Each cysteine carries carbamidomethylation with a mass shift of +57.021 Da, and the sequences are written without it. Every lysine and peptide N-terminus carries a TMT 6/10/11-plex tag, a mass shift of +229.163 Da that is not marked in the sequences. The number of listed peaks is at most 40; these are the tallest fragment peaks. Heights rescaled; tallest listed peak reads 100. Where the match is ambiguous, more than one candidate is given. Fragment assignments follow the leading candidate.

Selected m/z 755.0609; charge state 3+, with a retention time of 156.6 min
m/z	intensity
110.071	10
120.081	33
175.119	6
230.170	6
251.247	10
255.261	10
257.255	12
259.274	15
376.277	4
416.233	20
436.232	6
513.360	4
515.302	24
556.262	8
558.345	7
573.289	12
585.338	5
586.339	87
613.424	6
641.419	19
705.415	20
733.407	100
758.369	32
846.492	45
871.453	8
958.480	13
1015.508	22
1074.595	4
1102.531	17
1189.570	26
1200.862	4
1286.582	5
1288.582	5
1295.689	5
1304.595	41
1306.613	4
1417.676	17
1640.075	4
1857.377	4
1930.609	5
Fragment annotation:
  733.407 b5
  586.339 b4
  846.492 b6
  1304.595 y12
  120.081 F immonium
  758.369 y6
  1189.570 y11
  515.302 b3
  1015.508 y9
  416.233 b2
  705.415 a5
  1417.676 y13
  1102.531 y10
  958.480 y8
  573.289 y4
  110.071 H immonium
  871.453 y7
  556.262 y4-NH3
  558.345 a4
  230.170 intact tag
  175.119 y1
  436.232 y3
  1286.582 y12-H2O
  1074.595 b8
Peptide: ADVAFLIDSSGSIGQHNFR (99%)
PTMs: only the fixed ones
Calculated monoisotopic mass: 2262.1596 Da
Intensity explained: 83%
Cleavages seen: 15 of 18
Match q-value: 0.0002
Protein: Collagen, type VI, alpha (MGAL_10B022863, A0A8B6H779)
Protein positions: 6036-6054
Observed mass: 2262.161 Da
Stretches of unproven order: A1-D2, G14-Q15, N17-F18

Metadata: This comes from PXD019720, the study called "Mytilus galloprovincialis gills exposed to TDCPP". The sample was obtained from Mytilus galloprovincialis. Conditions of this sample: run type: fraction series; material: gills; mixed conditions: control, solvent control (acetone) and TDCPP 10 µg/L at 7 and 28 days; extract: high pH reversed-phase peptide fraction; fraction: fraction 7. The proteins underwent trypsin digestion. The instrument used was LTQ Orbitrap Elite.